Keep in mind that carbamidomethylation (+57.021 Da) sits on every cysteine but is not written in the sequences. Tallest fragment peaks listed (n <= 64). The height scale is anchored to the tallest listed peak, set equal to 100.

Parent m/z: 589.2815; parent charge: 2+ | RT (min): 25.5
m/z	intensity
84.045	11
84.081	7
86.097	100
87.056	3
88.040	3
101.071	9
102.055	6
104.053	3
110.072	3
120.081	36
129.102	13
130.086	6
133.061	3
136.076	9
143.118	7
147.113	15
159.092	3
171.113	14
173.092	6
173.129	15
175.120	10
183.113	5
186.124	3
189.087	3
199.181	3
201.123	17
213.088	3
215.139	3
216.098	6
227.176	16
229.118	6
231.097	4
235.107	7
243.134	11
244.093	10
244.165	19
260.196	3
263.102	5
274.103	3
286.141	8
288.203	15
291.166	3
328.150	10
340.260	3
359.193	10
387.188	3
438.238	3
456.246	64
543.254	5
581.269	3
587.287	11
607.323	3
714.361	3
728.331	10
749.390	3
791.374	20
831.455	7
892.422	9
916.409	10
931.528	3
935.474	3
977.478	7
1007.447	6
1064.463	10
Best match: LGDTGFMPPDK - 0.99
Calculated monoisotopic mass: 1176.5485 Da
Precursor mass error: -0.1 ppm
Share of listed intensity explained: 55%
Cleavages seen: 8 of 10
Species: Homo sapiens
Stretches of unproven order: G5-F6, P9-D10
Matched peaks:
84.045	11	unassigned
84.081	7	imm(K-NH3)
86.097	100	imm(L/I)
87.056	3	unassigned
88.040	3	imm(D)
101.071	9	unassigned
102.055	6	unassigned
104.053	3	imm(M)
110.072	3	unassigned
120.081	36	imm(F)
129.102	13	y1-H2O
130.086	6	y1-NH3
133.061	3	unassigned
136.076	9	unassigned
143.118	7	a2
147.113	15	y1
159.092	3	unassigned
171.113	14	b2
173.092	6	unassigned
173.129	15	unassigned
175.120	10	unassigned
183.113	5	unassigned
186.124	3	unassigned
189.087	3	unassigned
199.181	3	unassigned
201.123	17	unassigned
213.088	3	PD internal
215.139	3	unassigned
216.098	6	unassigned
227.176	16	unassigned
229.118	6	unassigned
231.097	4	unassigned
235.107	7	unassigned
243.134	11	unassigned
244.093	10	unassigned
244.165	19	unassigned
260.196	3	unassigned
263.102	5	unassigned
274.103	3	GDT internal
286.141	8	b3
288.203	15	unassigned
291.166	3	unassigned
328.150	10	unassigned
340.260	3	unassigned
359.193	10	y3
387.188	3	b4
438.238	3	y4-H2O
456.246	64	y4
543.254	5	unassigned
581.269	3	unassigned
587.287	11	y5
607.323	3	unassigned
714.361	3	unassigned
728.331	10	unassigned
749.390	3	unassigned
791.374	20	y7
831.455	7	unassigned
892.422	9	y8
916.409	10	unassigned
931.528	3	unassigned
935.474	3	unassigned
977.478	7	unassigned
1007.447	6	y9
1064.463	10	y10

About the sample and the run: Species: Homo sapiens. Experimental condition: run type: fraction series; strain: Hep3B; material: cells; health: hepatocellular carcinoma; method: Q Exactive, data-dependent LC-MS/MS; fraction: fraction 1. Note that fragmentation was by HCD.